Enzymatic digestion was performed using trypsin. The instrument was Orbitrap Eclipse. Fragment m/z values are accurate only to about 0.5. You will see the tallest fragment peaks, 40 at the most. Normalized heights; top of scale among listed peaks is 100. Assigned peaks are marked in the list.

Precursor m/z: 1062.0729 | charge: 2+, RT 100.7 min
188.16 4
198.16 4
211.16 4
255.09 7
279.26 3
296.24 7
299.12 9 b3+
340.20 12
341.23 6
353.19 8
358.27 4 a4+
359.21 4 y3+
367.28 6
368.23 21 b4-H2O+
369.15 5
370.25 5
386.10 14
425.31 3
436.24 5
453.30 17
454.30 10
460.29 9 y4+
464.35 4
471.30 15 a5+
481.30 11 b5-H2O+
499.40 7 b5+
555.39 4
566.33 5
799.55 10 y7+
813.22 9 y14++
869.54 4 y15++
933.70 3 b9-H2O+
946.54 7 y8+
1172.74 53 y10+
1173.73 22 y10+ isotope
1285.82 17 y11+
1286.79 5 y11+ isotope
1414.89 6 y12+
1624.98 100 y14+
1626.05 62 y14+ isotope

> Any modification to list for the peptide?
No reportable modification.

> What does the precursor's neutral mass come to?
2122.131 Da, which is the difference m/z − 1.00728 multiplied by 2.

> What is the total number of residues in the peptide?
19 residues in total.

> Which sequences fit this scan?
#1 LGQSIPLELPEFPLETPSR 99%